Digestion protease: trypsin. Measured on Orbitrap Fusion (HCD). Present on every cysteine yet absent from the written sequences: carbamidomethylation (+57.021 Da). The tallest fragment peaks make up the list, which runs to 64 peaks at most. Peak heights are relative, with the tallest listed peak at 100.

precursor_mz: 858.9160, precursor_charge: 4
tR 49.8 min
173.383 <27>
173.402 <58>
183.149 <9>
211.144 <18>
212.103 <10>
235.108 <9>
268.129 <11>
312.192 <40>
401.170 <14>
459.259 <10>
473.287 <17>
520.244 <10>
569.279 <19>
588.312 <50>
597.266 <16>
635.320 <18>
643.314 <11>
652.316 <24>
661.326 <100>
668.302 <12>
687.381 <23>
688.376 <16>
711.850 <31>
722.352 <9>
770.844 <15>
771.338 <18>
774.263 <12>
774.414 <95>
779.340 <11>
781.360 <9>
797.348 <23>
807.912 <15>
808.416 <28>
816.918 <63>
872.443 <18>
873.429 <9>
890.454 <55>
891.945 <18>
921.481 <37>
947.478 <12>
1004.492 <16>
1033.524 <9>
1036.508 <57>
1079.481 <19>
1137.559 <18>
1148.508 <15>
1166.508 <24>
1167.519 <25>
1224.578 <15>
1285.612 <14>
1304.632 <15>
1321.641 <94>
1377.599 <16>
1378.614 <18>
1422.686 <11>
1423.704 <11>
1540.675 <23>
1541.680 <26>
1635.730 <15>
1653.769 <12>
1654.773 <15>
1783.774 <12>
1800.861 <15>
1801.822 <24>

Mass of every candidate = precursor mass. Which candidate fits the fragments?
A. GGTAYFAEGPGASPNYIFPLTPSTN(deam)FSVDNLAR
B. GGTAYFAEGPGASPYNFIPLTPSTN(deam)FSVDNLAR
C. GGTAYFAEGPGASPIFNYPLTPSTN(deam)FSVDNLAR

Pick A, GGTAYFAEGPGASPNYIFPLTPSTN(deam)FSVDNLAR.

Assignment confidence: high, 99%
Interpreted peaks:
- 473.287: y4
- 588.312: y5 +D
- 687.381: y6 +V
- 774.414: y7 +S
- 921.481: y8 +F
- 1036.508: y9 +N(deam)
- 1137.559: y10 +T
- 569.279: y10++
- 1224.578: y11 +S
- 1321.641: y12 +P
- 661.326: y12++
- 1422.686: y13 +T
- 711.850: y13++
- 816.918: y15++ +PL
- 890.454: y16++ +F
- 597.266: b6
- 668.302: b7 +A
- 797.348: b8 +E
- 1079.481: b12
- 1166.508: b13 +S
- 1377.599: b15 +PN
- 1540.675: b16 +Y
- 1653.769: b17 +I
- 1304.632: y12-NH3
- 652.316: y12-H2O++
- 807.912: y15-H2O++
- 779.340: b8-H2O
- 1148.508: b13-H2O
- 1635.730: b17-H2O
- 183.149: internal-PL-CO
- 211.144: internal-PL
- 212.103: internal-PN
- 235.108: internal-AY
- 312.192: internal-PLT
- 401.170: internal-PSTN(deam)
- 459.259: internal-FPLT
- 635.320: internal-PNYIF
- 808.416: y15-H2O++ iso1
- 1167.519: b13 iso1
- 1378.614: b15 iso1
- 1541.680: b16 iso1
- 1654.773: b17 iso1